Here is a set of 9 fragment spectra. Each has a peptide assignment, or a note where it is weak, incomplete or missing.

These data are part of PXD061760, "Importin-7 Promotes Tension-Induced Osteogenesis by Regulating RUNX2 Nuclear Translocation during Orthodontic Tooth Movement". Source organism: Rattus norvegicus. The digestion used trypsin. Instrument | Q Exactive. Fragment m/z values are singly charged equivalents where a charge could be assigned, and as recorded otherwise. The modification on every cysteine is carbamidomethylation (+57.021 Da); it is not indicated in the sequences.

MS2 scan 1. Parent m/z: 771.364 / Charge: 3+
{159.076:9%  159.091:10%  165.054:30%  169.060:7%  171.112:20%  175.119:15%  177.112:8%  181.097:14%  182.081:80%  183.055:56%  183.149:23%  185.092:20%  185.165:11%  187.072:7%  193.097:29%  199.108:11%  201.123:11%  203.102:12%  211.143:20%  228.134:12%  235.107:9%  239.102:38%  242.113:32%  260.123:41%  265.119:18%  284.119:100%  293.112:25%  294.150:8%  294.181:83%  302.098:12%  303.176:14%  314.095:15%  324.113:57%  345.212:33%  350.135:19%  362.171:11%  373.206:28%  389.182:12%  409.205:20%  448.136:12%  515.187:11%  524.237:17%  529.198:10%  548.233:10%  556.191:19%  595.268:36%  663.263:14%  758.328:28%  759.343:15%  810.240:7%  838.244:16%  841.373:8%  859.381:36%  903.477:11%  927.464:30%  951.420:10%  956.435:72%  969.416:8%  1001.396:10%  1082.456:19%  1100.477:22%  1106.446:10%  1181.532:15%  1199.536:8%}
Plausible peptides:
#1 WM[+15.9949]GWINTYTGKPTYADDFK as its M+2 isotope (0.75)
Ions assigned: 159.091 immonium W | 294.181 y2 | 302.098 int. ADD | 350.135 int. YAD | 362.171 int. PTY | 409.205 y3 | 524.237 y4 | 548.233 int. PTYAD | 595.268 y5 | 758.328 y6 | 841.373 y7-H2O | 859.381 y7 | 951.420 b16^2 | 956.435 y8 | 1082.456 b18^2

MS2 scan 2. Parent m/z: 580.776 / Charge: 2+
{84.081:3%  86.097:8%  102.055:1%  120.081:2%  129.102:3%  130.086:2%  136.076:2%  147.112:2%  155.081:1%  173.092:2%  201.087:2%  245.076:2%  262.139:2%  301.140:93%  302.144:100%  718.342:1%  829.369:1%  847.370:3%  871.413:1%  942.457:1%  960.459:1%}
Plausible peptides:
#1 EAIEGTYIDK and a sodium ion in place of a proton (+21.982 Da), position not fixed by the fragments (0.40)
Ions assigned: 84.081 immonium K-NH3 | 86.097 immonium L/I | 102.055 a1 | 129.102 y1-H2O | 130.086 y1-NH3 | 136.076 immonium Y | 147.112 y1 | 173.092 a2 | 201.087 b2 | 718.342 y6 | 829.369 y7-H2O | 847.370 y7 | 942.457 y8-H2O | 960.459 y8

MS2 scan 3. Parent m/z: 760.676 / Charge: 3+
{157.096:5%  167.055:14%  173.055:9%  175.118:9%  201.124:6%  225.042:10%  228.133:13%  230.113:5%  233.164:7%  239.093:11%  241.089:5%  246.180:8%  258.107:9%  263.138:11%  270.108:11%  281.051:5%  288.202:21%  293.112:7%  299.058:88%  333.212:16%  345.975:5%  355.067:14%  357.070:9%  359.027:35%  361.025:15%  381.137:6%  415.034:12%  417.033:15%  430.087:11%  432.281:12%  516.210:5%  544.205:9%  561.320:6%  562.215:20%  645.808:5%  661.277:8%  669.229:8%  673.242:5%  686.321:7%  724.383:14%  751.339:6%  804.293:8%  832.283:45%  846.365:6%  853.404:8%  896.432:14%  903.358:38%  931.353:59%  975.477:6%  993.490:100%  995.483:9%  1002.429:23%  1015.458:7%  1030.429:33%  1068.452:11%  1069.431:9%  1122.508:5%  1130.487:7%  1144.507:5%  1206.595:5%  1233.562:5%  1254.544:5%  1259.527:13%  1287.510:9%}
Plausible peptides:
#1 DGSCGVAYVVQEPGDYEVSVK + a sodium ion in place of a proton (+21.982 Da) (site open) (0.90)
Species: Rattus norvegicus
Ions assigned: 228.133 int. GVA | 246.180 y2 | 270.108 int. PGD | 333.212 y3 | 432.281 y4 | 561.320 y5 | 562.215 int. PGDYE | 661.277 int. PGDYEV | 669.229 b7 | 724.383 y6 | 804.293 a8 | 832.283 b8 | 896.432 y8 | 903.358 a9 | 931.353 b9 | 975.477 y9-H2O | 993.490 y9 | 1002.429 a10 | 1030.429 b10 | 1122.508 y10 | 1233.562 y11-NH3 | 1259.527 a12 | 1287.510 b12

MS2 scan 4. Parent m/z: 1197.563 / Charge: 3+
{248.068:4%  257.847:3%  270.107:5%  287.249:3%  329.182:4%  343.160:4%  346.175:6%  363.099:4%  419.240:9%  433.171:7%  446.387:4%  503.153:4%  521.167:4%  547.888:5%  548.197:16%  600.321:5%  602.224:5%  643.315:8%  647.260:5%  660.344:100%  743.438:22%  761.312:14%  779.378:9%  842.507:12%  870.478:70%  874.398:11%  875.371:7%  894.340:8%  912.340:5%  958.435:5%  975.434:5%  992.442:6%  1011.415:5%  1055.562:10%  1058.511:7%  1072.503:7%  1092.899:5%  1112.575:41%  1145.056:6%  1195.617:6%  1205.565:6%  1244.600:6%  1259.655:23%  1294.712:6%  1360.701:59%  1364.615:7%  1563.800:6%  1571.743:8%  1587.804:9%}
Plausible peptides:
#1 DGSCTVEYVPFTPGDYDVNITFGGQPIPGSPFR as its M+1 isotope (0.90)
Species: Rattus norvegicus
Ions assigned: 248.068 int. SC | 270.107 int. PGD | 329.182 int. NIT | 346.175 int. PFT | 419.240 y3 | 433.171 int. PGDY | 503.153 b5-H2O | 521.167 b5 | 548.197 int. PGDYD | 602.224 b6-H2O | 643.315 y6-NH3 | 660.344 y6 | 870.478 y8 | 894.340 b8-H2O | 912.340 b8 | 1011.415 b9 | 1055.562 y10 | 1112.575 y11 | 1259.655 y12 | 1360.701 y13 | 1587.804 y15

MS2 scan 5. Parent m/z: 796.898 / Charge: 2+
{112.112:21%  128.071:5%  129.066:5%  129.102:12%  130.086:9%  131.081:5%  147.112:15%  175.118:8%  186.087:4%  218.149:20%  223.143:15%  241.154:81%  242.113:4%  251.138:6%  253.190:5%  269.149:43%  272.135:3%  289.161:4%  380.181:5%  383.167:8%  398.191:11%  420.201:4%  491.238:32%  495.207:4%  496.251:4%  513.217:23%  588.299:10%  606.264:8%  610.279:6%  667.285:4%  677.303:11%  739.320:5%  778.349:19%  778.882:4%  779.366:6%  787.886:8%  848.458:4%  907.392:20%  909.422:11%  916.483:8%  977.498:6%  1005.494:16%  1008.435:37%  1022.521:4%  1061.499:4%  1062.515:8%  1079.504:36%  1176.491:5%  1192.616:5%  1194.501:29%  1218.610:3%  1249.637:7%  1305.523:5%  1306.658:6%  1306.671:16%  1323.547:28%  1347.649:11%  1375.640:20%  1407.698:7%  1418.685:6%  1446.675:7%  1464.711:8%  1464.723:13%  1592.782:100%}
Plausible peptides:
#1 GAGTGGLGLAVEGPSEAK with a sodium ion in place of a proton (+21.982 Da); the site is not settled (0.90)
Species: Rattus norvegicus
Ions assigned: 129.066 b2 | 129.102 y1-H2O | 130.086 y1-NH3 | 147.112 y1 | 186.087 b3 | 218.149 y2 | 242.113 int. GPS | 383.167 b6-H2O | 496.251 b7-H2O | 588.299 y6 | 739.320 y7 | 787.886 parent-H2O^2 | 909.422 y9 | 977.498 a12 | 1005.494 b12 | 1062.515 b13 | 1192.616 y12 | 1249.637 y13 | 1306.658 y14 | 1347.649 a16 | 1375.640 b16 | 1407.698 y15 | 1418.685 a17 | 1446.675 b17 | 1464.723 y16 | 1592.782 parent

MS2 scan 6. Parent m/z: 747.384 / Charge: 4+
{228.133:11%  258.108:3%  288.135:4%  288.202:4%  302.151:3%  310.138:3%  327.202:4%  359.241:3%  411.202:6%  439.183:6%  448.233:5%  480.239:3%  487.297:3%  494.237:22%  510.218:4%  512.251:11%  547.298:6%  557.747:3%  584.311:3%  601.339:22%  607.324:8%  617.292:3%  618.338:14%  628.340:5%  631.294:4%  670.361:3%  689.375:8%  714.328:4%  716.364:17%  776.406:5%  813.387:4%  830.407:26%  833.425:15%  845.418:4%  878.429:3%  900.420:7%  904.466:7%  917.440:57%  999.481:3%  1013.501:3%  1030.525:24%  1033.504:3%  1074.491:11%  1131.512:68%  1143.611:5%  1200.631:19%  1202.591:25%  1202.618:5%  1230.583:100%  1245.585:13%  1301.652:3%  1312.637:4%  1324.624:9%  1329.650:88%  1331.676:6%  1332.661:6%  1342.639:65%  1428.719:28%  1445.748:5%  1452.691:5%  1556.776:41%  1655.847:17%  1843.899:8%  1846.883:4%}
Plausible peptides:
#1 HVDAHATLNDGVVVQVMGLLSNN[+0.9840]NQALR (0.98)
Species: Rattus norvegicus
Ions assigned: 228.133 int. LN | 288.135 int. VMG | 288.202 y2 | 302.151 int. MGL | 327.202 int. VVQ | 359.241 y3 | 480.239 b9^2 | 487.297 y4 | 557.747 b11-NH3^2 | 584.311 y5-NH3 | 601.339 y5 | 631.294 b6 | 714.328 b7-H2O | 716.364 y6 | 813.387 y7-NH3 | 830.407 y7 | 845.418 b8 | 900.420 y8-NH3 | 917.440 y8 | 1013.501 y9-NH3 | 1030.525 y9 | 1074.491 b10 | 1131.512 b11 | 1143.611 y10 | 1200.631 y11 | 1202.591 a12 | 1230.583 b12 | 1301.652 a13 | 1329.650 b13 | 1331.676 y12 | 1428.719 b14 | 1556.776 b15 | 1655.847 b16 | 1843.899 b18

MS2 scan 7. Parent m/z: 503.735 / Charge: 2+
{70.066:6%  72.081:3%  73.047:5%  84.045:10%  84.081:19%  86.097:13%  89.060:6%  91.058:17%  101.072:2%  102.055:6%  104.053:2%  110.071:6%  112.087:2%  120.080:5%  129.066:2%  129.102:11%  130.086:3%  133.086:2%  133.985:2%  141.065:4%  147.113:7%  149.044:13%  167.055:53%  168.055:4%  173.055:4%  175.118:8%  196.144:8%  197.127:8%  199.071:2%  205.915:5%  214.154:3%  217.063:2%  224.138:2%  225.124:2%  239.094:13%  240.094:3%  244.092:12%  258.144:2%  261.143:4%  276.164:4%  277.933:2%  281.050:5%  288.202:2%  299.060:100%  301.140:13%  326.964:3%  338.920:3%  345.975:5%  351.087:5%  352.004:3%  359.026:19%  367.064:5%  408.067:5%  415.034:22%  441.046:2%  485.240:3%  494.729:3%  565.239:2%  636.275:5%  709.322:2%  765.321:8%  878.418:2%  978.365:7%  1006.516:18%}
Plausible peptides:
#1 QLEACETR (0.90)
Termini: one end was not made by the enzyme
Ions assigned: 84.045 immonium E-H2O | 86.097 immonium L/I | 101.072 a1 | 102.055 immonium E | 112.087 immonium R-NH3 | 175.118 y1 | 214.154 a2 | 224.138 b2-H2O | 225.124 b2-NH3 | 276.164 y2 | 494.729 parent-H2O^2 | 565.239 y4 | 636.275 y5 | 765.321 y6 | 878.418 y7

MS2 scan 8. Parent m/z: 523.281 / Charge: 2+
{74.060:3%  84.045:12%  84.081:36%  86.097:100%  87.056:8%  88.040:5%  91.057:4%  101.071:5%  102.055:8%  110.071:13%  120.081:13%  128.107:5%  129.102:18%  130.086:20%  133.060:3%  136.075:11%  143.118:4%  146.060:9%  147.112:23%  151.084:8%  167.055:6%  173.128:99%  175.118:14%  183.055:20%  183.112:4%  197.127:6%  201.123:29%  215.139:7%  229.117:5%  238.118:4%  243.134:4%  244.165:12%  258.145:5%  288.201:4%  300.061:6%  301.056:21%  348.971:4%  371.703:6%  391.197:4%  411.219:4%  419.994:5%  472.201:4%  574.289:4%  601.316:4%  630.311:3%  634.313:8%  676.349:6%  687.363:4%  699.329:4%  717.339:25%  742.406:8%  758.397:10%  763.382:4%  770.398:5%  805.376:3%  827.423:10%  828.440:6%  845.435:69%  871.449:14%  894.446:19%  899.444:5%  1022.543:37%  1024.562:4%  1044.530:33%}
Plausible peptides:
#1 SLSAIYLEK and a sodium ion in place of a proton (+21.982 Da), position not fixed by the fragments (0.90)
Ions assigned: 84.081 immonium K-NH3 | 86.097 immonium L/I | 129.102 y1-H2O | 130.086 y1-NH3 | 136.075 immonium Y | 147.112 y1 | 173.128 a2 | 183.112 b2-H2O | 201.123 b2 | 411.219 y3 | 687.363 y5 | 758.397 y6 | 827.423 y7-H2O | 845.435 y7 | 871.449 a8 | 899.444 b8

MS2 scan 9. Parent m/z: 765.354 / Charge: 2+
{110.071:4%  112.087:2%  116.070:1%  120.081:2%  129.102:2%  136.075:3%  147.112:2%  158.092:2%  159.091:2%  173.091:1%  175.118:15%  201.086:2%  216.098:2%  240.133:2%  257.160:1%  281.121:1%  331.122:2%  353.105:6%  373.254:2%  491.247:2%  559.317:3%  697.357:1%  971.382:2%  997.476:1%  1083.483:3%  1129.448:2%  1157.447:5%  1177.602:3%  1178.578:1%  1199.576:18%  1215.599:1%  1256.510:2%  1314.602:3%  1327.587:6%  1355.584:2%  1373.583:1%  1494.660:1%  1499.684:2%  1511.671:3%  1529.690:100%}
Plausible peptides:
#1 SQDVGFWEGEVVR plus a sodium ion in place of a proton (+21.982 Da), site not determined (0.90)
Species: Rattus norvegicus
Ions assigned: 112.087 immonium R-NH3 | 120.081 immonium F | 158.092 y1-NH3 | 159.091 immonium W | 175.118 y1 | 216.098 b2 | 257.160 y2-NH3 | 353.105 b3 | 373.254 y3 | 559.317 y5 | 971.382 b8 | 1129.448 a10 | 1157.447 b10 | 1177.602 y10 | 1256.510 b11 | 1314.602 y11 | 1327.587 a12 | 1355.584 b12 | 1529.690 parent